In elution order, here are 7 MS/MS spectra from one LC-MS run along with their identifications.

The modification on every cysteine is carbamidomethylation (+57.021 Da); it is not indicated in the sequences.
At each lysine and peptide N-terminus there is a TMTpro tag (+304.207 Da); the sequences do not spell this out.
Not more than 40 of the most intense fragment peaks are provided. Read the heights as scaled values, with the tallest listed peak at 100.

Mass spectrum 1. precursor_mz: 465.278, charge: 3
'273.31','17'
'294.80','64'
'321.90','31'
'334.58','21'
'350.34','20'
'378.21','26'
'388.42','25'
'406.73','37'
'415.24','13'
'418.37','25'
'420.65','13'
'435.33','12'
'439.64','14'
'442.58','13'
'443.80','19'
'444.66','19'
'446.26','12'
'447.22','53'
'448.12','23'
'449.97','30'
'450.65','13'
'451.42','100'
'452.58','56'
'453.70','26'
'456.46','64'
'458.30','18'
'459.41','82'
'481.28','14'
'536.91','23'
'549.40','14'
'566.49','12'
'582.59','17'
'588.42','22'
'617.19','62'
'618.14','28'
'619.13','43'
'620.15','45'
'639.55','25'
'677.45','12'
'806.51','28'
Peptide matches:
  AHELGMK - 90%
Matched intensity: 25%; Bond coverage: 4 of 6; Protein match: Protein ecdysoneless homolog (ECD, O95905); Species: Homo sapiens
Identified fragments: b3^2+ at 321.90, b4^2+ at 378.21, b5^2+ at 406.73, y1 at 451.42, parent-H2O^3+ at 459.41, y3 at 639.55

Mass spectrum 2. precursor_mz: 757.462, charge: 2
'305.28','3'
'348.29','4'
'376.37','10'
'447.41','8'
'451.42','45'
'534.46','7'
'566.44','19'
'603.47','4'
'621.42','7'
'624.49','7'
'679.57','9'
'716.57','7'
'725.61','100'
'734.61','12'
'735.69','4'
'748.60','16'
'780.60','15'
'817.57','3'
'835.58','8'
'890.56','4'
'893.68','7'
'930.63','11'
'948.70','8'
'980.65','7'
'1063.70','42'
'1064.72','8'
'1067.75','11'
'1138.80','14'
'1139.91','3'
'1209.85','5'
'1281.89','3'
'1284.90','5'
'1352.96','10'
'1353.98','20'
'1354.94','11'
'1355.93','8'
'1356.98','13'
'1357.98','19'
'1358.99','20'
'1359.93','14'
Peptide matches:
  AASSLTIDK - 99%
Matched intensity: 55%; Bond coverage: 8 of 8; Protein match: POU domain class 2-associating factor 1 (POU2AF1, Q16633); Species: Homo sapiens
Identified fragments: a1 at 348.29, b1 at 376.37, b2 at 447.41, y1 at 451.42, b3 at 534.46, y2 at 566.44, b4-H2O at 603.47, b4 at 621.42, y3 at 679.57, b5-H2O at 716.57, b5 at 734.61, b5 iso1 at 735.69, parent-H2O^2+ at 748.60, y4 at 780.60, b6-H2O at 817.57, b6 at 835.58, y5 at 893.68, b7-H2O at 930.63, b7 at 948.70, y6 at 980.65, b8 at 1063.70, b8 iso1 at 1064.72, y7 at 1067.75, y8 at 1138.80, y8 iso1 at 1139.91

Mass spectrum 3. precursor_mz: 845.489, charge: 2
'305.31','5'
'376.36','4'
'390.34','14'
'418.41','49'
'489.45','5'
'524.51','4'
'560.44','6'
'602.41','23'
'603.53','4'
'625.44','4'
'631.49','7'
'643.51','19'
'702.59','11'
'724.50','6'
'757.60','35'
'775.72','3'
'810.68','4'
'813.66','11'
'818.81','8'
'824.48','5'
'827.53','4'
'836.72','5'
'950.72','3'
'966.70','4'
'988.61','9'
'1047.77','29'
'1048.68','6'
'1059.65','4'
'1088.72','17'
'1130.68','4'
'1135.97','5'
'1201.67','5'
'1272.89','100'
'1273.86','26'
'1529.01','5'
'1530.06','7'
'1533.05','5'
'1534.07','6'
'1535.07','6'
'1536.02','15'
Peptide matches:
  LPQPPEVGPQPAR - 90%
Matched intensity: 53%; Bond coverage: 4 of 12; Protein match: RNA-binding protein 33 (RBM33, Q96EV2); Species: Homo sapiens
Identified fragments: a1 at 390.34, b1 at 418.41, y10^2+ at 524.51, b3 at 643.51, y7 at 724.50, y9 at 950.72, b6 at 966.70, y10 or b7-H2O at 1047.77, b9-H2O at 1201.67, y12 at 1272.89, y12 iso1 at 1273.86

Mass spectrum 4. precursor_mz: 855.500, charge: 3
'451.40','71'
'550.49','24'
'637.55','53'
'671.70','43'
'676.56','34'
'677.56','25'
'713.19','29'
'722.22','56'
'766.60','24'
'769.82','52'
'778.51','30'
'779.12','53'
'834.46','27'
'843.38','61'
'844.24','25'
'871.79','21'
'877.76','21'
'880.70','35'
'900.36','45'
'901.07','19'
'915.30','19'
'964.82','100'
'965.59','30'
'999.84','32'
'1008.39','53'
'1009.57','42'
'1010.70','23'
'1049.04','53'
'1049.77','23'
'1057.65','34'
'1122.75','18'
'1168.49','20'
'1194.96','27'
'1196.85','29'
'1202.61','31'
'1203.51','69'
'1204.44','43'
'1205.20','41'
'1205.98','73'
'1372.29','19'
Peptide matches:
  LKENTFTIENESVK - 99%
Matched intensity: 48%; Bond coverage: 9 of 13; Protein match: Elongator complex protein 2 (ELP2, Q6IA86); Species: Homo sapiens
Identified fragments: y1 at 451.40, y2 at 550.49, y3 at 637.55, b6^2+ at 671.70, b7-H2O^2+ at 713.19, b7^2+ at 722.22, y4 at 766.60, b8^2+ at 778.51, b9-H2O^2+ or b9-NH3^2+ at 834.46, b9^2+ at 843.38, y5 at 880.70, b10^2+ at 900.36, b11^2+ at 964.82, b12^2+ at 1008.39, b13^2+ at 1057.65, y7 at 1122.75, b5 at 1194.96

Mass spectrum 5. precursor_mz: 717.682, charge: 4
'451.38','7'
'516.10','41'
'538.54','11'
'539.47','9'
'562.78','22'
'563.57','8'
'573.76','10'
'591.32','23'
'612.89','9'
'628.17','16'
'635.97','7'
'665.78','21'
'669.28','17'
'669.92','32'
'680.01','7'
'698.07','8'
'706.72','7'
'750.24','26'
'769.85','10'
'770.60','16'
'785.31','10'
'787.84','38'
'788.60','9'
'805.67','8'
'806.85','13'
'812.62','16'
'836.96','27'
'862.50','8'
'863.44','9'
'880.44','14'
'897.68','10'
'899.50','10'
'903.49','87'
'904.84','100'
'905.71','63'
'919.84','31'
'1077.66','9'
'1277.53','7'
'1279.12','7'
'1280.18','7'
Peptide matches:
  EIVTDKEDALDFKK - 99%
Matched intensity: 18%; Bond coverage: 6 of 13; Protein match: Cyclin-dependent kinase 13 (CDK13, Q14004); Species: Homo sapiens
Identified fragments: y1 at 451.38, y3^2+ at 516.10, b8^2+ at 769.85, y8^2+ at 787.84, b9^2+ at 805.67, b5 at 862.50, b11^2+ at 919.84

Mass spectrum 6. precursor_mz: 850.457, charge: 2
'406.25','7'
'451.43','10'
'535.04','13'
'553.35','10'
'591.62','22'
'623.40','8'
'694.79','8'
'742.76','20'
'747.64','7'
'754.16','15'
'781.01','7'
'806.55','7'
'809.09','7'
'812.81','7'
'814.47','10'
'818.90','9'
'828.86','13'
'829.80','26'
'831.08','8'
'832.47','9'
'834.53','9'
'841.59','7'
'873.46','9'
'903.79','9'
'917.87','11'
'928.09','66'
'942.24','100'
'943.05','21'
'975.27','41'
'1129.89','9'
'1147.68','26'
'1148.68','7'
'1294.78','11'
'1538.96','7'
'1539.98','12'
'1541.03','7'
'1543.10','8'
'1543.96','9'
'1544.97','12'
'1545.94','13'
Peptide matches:
  TFPSNPESFITR - 90%
Matched intensity: 15%; Bond coverage: 3 of 11; Protein match: Nuclear receptor coactivator 3 (NCOA3, Q9Y6Q9); Species: Homo sapiens
Identified fragments: b1 at 406.25, b2 at 553.35, y5 at 623.40, y7-NH3 at 832.47, b5-NH3 at 834.53, parent-H2O^2+ at 841.59, y10 at 1147.68, y10 iso1 at 1148.68, y11 at 1294.78

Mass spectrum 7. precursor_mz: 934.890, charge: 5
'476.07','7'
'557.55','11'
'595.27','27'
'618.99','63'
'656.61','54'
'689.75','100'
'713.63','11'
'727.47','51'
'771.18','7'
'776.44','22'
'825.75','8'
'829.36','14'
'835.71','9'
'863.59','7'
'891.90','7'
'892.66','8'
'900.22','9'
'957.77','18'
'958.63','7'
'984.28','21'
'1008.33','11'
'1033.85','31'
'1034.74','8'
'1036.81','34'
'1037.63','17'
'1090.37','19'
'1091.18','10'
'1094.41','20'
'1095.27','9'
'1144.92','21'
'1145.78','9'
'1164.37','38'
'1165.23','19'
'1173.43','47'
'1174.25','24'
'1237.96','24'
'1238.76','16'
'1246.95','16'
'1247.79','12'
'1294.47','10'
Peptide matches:
  QVFAENKDEIALVLFGTDGTDNPLSGGDQYQNITVHR - 90%
Matched intensity: 31%; Bond coverage: 13 of 36; Protein match: X-ray repair cross-complementing protein 5 (XRCC5, P13010); Species: Homo sapiens
Identified fragments: b7^2+ at 713.63, b8^2+ at 771.18, b9^2+ at 835.71, b10^2+ at 891.90, y16^2+ at 900.22, b12^2+ at 984.28, y18^2+ at 1008.33, b13^2+ at 1033.85, y19^2+ at 1036.81, b14^2+ at 1090.37, y20^2+ at 1094.41, y21^2+ at 1144.92, y22^2+ at 1173.43, y23^2+ at 1246.95

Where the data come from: The sample derives from Homo sapiens. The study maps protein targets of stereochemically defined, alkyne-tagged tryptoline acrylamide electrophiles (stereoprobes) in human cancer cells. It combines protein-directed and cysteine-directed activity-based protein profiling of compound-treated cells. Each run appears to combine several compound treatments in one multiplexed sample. Sample details: strain: Ramos; material: cells. Proteolysis was carried out with trypsin. Fragmentation type: CID. Expect fragment mass errors of up to 0.5 m/z.